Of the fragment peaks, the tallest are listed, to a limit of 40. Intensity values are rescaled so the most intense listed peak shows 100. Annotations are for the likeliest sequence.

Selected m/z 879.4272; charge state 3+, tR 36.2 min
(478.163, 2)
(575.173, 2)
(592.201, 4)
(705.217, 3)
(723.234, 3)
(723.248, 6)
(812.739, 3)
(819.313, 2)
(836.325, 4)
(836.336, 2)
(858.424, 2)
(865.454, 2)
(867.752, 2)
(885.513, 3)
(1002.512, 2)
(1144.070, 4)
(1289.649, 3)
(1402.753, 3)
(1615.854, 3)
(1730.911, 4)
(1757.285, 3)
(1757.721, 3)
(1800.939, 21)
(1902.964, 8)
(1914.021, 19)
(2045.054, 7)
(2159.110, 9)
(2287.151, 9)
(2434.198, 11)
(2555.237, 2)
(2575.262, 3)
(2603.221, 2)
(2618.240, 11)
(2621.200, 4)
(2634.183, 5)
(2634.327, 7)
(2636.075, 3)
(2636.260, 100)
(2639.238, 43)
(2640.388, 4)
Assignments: 1289.649 y11, 1402.753 y12, 1615.854 y14, 865.454 y15^2, 1800.939 y16, 1914.021 y17, 2045.054 y18, 2159.110 y19, 2287.151 y20, 1144.070 y20^2, 2434.198 y21, 478.163 b4, 592.201 b5, 723.248 b6, 836.325 b7, 575.173 b5-17, 819.313 b7-17, 2636.260 p
Assignment: SDM[Oxidation]QNMIANNVIVENRNPQGFTK (confidence 0.90)
Modified residues: oxidation on M3; Precursor error: +4.4 ppm; Protein: RHS repeat-associated core domain-containing protein (D1632_15395, A0A3M7L9P9); Observed mass: 2635.260 Da

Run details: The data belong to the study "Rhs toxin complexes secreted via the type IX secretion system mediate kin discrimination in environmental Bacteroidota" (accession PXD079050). Species sampled: Chryseobacterium nematophagum. Recorded for this sample: material: culture supernatant (secreted proteins); genotype: wild type; time: overnight culture; extract: TCA precipitation. Cleavage enzyme: trypsin. The instrument used was timsTOF HT.